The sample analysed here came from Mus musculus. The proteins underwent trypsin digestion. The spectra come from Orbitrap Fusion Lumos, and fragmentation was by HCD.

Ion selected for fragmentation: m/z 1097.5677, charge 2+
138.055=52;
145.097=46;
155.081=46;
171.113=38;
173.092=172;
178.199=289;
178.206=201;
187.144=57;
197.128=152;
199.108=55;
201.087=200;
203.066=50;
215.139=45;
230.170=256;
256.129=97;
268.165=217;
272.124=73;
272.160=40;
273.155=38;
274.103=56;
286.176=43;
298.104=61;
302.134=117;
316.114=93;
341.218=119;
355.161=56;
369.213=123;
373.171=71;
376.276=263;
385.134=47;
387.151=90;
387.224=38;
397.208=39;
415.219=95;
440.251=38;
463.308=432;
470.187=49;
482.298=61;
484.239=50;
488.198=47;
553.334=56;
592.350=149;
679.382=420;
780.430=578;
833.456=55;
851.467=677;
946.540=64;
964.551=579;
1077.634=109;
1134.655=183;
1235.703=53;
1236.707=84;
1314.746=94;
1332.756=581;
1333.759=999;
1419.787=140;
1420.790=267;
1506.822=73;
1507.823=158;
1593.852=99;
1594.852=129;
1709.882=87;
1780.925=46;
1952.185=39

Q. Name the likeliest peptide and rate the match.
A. LTAEADSSSPTGILATSESK[TMT6plex]
Confidence: confident

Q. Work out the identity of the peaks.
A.
145.097  internal-TA-CO
155.081  internal-TA-H2O
171.113  internal-GI
173.092  internal-TA
187.144  a2
197.128  b2-H2O
199.108  internal-PT
201.087  internal-AE
203.066  internal-DS
215.139  b2
230.170  intact tag
256.129  internal-PTG
268.165  b3-H2O
272.124  internal-AEA
272.160  internal-TGI
274.103  internal-ADS
286.176  b3
298.104  internal-EAD-H2O
302.134  internal-TAE
316.114  internal-EAD
369.213  internal-PTGI
373.171  internal-TAEA
376.276  y1
387.151  internal-AEAD
387.224  a4
397.208  b4-H2O
415.219  b4
463.308  y2
482.298  internal-PTGIL
553.334  internal-PTGILA
592.350  y3
679.382  y4
780.430  y5
833.456  y6-H2O
851.467  y6
946.540  y7-H2O
964.551  y7
1077.634  y8
1134.655  y9
1235.703  y10
1314.746  y11-H2O
1332.756  y11
1419.787  y12
1506.822  y13
1593.852  y14
1594.852  y14+i

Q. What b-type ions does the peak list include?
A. b2, b3 and b4.

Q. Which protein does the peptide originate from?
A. Shootin-1 (Shtn1, Q8K2Q9), residues 486 to 505.

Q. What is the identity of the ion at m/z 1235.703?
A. m/z 1235.703 corresponds to y10, i.e. the last 10 residues (TGILATSESK), charge 1+.

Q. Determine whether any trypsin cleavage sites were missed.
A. Missed cleavages: none.